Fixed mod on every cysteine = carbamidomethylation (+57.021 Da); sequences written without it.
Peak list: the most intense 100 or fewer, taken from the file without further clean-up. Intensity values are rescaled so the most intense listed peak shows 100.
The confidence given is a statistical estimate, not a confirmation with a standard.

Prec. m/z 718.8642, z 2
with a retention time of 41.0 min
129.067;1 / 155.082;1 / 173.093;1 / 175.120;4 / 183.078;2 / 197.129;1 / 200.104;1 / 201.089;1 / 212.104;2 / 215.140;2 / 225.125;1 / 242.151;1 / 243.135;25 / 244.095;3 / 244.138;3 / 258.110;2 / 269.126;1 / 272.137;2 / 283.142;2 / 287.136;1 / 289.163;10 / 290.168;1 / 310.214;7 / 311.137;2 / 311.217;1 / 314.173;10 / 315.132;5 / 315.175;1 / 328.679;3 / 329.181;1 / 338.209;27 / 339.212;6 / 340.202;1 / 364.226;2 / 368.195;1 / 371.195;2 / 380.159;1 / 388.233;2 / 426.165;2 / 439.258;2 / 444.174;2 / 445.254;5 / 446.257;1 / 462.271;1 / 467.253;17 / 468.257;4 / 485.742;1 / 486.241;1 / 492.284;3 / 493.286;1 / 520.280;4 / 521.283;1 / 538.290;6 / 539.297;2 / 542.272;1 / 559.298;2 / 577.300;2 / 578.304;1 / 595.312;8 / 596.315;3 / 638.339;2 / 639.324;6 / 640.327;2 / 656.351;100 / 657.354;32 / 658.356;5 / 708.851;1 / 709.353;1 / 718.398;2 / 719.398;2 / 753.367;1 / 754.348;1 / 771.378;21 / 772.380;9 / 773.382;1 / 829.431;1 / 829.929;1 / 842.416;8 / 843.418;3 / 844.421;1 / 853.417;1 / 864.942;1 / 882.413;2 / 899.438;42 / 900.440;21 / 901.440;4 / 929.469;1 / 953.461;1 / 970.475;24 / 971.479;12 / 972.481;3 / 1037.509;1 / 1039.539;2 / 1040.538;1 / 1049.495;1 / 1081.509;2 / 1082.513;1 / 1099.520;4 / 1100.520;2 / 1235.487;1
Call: [Gln->pyro-Glu]-QLLEAGADPNGVNR
Probability correct: 99%
Chemical formula: C60H97N19O22; Calculated mass: 1435.7056 Da; Precursor mass error: +5.8 ppm; Bond coverage: 12 of 13; Organism: Homo sapiens; Residues whose order the peaks leave open: Q1-L2
Peak labels:
* 129.07 = AG internal
* 173.09 = EA-CO internal
* 175.12 = y1
* 183.08 = EA-H2O internal
* 197.13 = a2
* 200.10 = AGA internal
* 201.09 = EA internal
* 212.10 = PN internal
* 215.14 = LE-CO internal
* 225.13 = b2
* 243.14 = LE internal
* 244.10 = GAD internal
* 244.14 = LE internal M+1
* 258.11 = EAG internal
* 269.13 = PNG internal
* 272.14 = y2-NH3
* 289.16 = y2
* 290.17 = y2 M+1
* 310.21 = a3
* 311.22 = a3 M+1
* 314.17 = LEA internal
* 315.13 = AGAD internal
* 315.18 = LEA internal M+1
* 338.21 = b3
* 339.21 = b3 M+1
* 368.20 = PNGV internal
* 371.20 = LEAG internal
* 388.23 = y3
* 439.26 = a4
* 445.25 = y4
* 446.26 = y4 M+1
* 467.25 = b4
* 468.26 = b4 M+1
* 485.74 = y10^2
* 486.24 = y10^2 M+1
* 520.28 = b5-H2O
* 521.28 = b5-H2O M+1
* 538.29 = b5
* 539.30 = b5 M+1
* 542.27 = y5-NH3
* 559.30 = y5
* 577.30 = b6-H2O
* 578.30 = b6-H2O M+1
* 595.31 = b6
* 596.32 = b6 M+1
* 639.32 = y6-NH3
* 640.33 = y6-NH3 M+1
* 656.35 = y6
* 657.35 = y6 M+1
* 658.36 = y6 M+2
* 753.37 = y7-H2O
* 754.35 = y7-NH3
* 771.38 = y7
* 772.38 = y7 M+1
* 773.38 = y7 M+2
* 842.42 = y8
* 843.42 = y8 M+1
* 844.42 = y8 M+2
* 882.41 = y9-NH3
* 899.44 = y9
* 900.44 = y9 M+1
* 901.44 = y9 M+2
* 970.48 = y10
* 971.48 = y10 M+1
* 972.48 = y10 M+2
* 1049.50 = b11
* 1081.51 = y11-H2O
* 1082.51 = y11-H2O M+1
* 1099.52 = y11
* 1100.52 = y11 M+1

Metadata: The material is from Homo sapiens. The protease used was trypsin. How were the ions fragmented? By HCD.